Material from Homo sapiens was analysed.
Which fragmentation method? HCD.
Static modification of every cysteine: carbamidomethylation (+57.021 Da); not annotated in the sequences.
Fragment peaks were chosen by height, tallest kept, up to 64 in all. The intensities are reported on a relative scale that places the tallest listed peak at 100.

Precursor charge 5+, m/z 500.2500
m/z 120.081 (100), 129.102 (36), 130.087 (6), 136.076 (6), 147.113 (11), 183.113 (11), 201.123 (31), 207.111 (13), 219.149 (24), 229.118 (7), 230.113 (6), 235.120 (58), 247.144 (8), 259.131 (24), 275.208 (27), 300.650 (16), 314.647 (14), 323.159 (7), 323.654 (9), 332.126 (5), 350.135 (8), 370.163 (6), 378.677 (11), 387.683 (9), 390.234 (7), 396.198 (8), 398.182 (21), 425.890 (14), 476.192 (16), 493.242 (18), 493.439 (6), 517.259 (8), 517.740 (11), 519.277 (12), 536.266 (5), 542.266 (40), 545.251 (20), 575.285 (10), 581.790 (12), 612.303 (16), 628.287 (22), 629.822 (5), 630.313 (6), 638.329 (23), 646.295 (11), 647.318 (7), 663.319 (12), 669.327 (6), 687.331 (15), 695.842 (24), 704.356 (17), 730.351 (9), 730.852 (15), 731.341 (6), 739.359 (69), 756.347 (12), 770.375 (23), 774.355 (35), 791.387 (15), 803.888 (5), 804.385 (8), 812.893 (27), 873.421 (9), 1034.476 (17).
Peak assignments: 147.113 [y1 +K], 275.208 [y2 +K], 390.234 [y3 +D], 519.277 [y4 +E], 704.356 [y6 +GQ], 791.387 [y7 +S], 396.198 [y7(2+)], 1034.476 [y9 +NE], 517.740 [y9(2+)], 581.790 [y10(2+) +K], 638.329 [y11(2+) +L], 425.890 [y11(3+)], 695.842 [y12(2+) +D], 739.359 [y13(2+) +S], 493.242 [y13(3+)], 812.893 [y14(2+) +F], 542.266 [y14(3+)], 575.285 [y15(3+) +V], 235.120 [b2 +PH], 398.182 [b3 +Y], 545.251 [b4 +F], 646.295 [b5 +T], 323.654 [b5(2+)], 774.355 [b6 +Q], 387.683 [b6(2+)], 873.421 [b7 +V], 129.102 [y1-18], 130.087 [y1-17], 630.313 [y5-17], 687.331 [y6-17], 629.822 [y11-17(2+)], 730.351 [y13-18(2+)], 730.852 [y13-17(2+)], 803.888 [y14-18(2+)], 804.385 [y14-17(2+)], 628.287 [b5-18], 314.647 [b5-18(2+)], 756.347 [b6-18], 378.677 [b6-18(2+)], 517.259 [a4], 201.123 [int DL-28], 219.149 [int VF-28], 229.118 [int DL], 230.113 [int TQ], 247.144 [int VF], 332.126 [int FSD-18], 350.135 [int FSD], 120.081 [immonium F], 136.076 [immonium Y]
ID: PHYFTQVFSDLKNESGQEDKK - 90%
Modified residues: none; Formula: C111H165N29O37; Calculated mass: 2496.1921 Da; Mass error: +8.6 ppm; Matched intensity: 84%; Backbone bonds with an ion: 17 of 20; Species: Homo sapiens; Precursor neutral mass: 2496.214 Da